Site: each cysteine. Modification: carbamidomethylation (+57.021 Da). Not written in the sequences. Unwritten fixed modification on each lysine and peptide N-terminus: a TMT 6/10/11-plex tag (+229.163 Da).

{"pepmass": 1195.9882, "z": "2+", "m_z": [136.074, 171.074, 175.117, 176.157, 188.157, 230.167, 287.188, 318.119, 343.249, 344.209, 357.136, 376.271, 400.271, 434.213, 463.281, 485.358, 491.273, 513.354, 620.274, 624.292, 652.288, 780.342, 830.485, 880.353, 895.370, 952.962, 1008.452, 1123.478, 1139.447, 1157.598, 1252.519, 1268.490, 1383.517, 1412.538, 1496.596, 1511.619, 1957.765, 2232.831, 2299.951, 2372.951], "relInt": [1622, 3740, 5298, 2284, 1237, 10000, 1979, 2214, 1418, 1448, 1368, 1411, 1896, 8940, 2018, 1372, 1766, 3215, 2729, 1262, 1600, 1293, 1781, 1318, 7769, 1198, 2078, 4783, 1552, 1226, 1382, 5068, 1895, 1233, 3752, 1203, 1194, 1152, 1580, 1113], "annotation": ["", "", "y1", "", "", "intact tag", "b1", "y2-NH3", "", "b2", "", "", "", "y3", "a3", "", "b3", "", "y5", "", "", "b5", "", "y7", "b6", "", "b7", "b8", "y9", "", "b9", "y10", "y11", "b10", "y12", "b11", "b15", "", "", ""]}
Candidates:
* GGFCQ[+0.9840]DIDECVMEADVCR (0.95)
Modifications: deamidation on Q5
Theoretical neutral mass: 2389.9850 Da
Precursor error: -9.7 ppm
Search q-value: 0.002
Protein match: Uncharacterized protein (NEMVEDRAFT_v1g212, A7SBZ1)
Location: 158-175
Observed mass: 2389.962 Da

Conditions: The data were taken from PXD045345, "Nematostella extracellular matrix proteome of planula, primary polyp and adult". Derived from Nematostella vectensis. Sample conditions: material: decellularized mesoglea (extracellular matrix). Digestion enzyme: trypsin. MS used: Q Exactive.